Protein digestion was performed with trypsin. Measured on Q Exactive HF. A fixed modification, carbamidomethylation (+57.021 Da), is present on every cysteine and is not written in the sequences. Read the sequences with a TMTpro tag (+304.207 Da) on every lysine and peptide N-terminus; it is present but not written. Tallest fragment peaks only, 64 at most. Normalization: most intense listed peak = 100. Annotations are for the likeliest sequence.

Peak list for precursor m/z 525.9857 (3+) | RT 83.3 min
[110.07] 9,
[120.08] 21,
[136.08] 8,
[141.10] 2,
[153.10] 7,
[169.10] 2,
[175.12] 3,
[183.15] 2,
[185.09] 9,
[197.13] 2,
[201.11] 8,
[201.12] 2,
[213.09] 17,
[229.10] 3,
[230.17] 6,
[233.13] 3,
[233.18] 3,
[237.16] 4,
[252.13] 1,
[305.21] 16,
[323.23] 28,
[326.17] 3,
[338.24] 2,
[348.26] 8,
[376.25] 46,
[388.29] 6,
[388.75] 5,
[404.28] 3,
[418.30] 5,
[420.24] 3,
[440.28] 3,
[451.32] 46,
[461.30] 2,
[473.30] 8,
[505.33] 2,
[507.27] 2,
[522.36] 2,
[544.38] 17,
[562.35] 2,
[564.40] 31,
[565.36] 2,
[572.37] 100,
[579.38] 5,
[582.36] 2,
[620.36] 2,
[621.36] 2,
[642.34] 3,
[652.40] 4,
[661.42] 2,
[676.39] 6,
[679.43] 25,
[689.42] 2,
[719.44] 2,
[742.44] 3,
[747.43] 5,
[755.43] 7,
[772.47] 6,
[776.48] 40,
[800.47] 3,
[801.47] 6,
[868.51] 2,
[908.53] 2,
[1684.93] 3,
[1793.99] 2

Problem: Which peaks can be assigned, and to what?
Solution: 451.32 [y1 +K] | 564.40 [y2 +L] | 679.43 [y3 +D] | 776.48 [y4 +P] | 388.75 [y4++] | 376.25 [b1 +A] | 473.30 [b2 +P] | 572.37 [b3 +V] | 800.47 [b5 +PM] | 661.42 [y3-H2O] | 348.26 [a1] | 544.38 [a3] | 772.47 [a5] | 185.09 [PD-CO internal] | 197.13 [PV internal] | 201.11 [PM-CO internal] | 213.09 [PD internal] | 229.10 [PM internal] | 326.17 [PDL internal] | 305.21 [tag ion]

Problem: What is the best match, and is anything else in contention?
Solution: APVPMPDLK (secure)

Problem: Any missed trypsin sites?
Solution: None were missed.